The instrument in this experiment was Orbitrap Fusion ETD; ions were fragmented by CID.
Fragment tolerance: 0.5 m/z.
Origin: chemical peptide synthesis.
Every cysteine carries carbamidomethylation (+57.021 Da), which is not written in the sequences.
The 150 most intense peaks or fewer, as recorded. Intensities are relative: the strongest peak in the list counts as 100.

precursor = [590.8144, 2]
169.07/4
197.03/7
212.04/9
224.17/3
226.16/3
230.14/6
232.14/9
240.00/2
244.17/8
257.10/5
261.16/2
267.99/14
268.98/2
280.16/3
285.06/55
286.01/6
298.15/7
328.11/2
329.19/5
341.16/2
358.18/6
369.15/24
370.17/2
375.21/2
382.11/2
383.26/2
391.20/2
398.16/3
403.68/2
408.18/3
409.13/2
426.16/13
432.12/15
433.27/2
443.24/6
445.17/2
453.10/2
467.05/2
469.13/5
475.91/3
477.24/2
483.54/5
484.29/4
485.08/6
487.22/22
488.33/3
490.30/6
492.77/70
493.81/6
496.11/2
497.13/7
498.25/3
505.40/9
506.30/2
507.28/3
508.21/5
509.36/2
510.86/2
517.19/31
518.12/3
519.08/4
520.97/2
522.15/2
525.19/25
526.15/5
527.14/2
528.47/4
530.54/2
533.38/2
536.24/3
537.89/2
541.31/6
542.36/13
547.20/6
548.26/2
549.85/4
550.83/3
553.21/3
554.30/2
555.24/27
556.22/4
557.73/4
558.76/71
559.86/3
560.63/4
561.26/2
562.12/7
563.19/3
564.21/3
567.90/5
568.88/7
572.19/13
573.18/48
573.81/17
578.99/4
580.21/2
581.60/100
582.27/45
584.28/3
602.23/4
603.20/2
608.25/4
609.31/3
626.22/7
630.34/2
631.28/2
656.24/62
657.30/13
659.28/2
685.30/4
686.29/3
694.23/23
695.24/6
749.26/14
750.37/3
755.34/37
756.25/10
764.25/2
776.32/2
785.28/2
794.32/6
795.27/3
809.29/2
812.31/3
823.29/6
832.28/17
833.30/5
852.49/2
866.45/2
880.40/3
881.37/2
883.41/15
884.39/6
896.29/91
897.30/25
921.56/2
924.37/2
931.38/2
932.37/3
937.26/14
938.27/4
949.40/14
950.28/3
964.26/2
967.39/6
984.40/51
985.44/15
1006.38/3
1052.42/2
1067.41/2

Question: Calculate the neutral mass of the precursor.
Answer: In daltons, 1179.614, from (m/z − 1.00728) × 2.

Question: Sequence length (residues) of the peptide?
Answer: The peptide has 10 residues.

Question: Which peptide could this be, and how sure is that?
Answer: PVTQVTWHGR (confidence 99%)

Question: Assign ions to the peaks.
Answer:
- 169.07: a2
- 197.03: b2
- 232.14: y2
- 280.16: b3-H2O
- 298.15: b3
- 369.15: y3
- 370.17: y3 M+1
- 398.16: a4
- 408.18: b4-H2O
- 426.16: b4
- 492.77: y8++
- 507.28: b5-H2O
- 508.21: b5-NH3
- 509.36: b5-NH3 M+1
- 525.19: b5
- 526.15: b5 M+1
- 542.36: y9++
- 555.24: y4
- 556.22: y4 M+1
- 581.60: p-H2O++
- 608.25: b6-H2O
- 626.22: b6
- 656.24: y5
- 657.30: y5 M+1
- 755.34: y6
- 756.25: y6 M+1
- 794.32: b7-H2O
- 812.31: b7
- 883.41: y7
- 884.39: y7 M+1
- 931.38: b8-H2O
- 932.37: b8-NH3
- 949.40: b8
- 950.28: b8 M+1
- 967.39: y8-NH3
- 984.40: y8
- 985.44: y8 M+1
- 1006.38: b9